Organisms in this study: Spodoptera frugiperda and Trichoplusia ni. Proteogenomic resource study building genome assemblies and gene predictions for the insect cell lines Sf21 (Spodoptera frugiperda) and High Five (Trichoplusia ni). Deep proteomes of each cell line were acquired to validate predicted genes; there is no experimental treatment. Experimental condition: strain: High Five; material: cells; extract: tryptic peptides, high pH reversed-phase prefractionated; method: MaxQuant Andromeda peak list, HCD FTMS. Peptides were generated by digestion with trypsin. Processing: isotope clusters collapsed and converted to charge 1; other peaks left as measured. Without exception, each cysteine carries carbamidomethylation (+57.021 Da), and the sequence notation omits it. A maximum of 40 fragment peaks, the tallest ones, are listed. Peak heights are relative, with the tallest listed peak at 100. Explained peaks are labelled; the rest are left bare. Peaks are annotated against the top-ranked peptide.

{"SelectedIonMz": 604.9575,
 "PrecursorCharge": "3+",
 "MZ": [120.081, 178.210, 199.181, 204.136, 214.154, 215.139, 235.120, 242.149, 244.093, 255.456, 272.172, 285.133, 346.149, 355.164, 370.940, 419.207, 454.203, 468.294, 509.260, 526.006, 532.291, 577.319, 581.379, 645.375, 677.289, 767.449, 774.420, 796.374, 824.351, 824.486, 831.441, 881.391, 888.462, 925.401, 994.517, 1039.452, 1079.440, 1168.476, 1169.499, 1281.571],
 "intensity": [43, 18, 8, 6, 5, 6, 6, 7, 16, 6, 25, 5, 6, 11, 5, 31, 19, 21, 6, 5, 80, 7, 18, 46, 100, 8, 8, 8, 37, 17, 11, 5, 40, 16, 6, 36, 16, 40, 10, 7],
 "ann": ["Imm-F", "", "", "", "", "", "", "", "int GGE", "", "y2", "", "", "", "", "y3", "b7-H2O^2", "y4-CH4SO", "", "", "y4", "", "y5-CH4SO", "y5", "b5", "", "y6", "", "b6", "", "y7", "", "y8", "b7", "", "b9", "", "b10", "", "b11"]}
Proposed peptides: {"RFEEDFTGGELIM(ox)PR": "99%"}
Elemental formula: C79H121N21O26S
Intensity explained: 77%
Source protein: U3 small nucleolar RNA-associated protein 25 homolog (LOC113504781, A0A7E5WQJ0)
Position in protein: 377-391
Organism: Trichoplusia ni
Order not fixed by the main ion series: R1-D5, P14-R15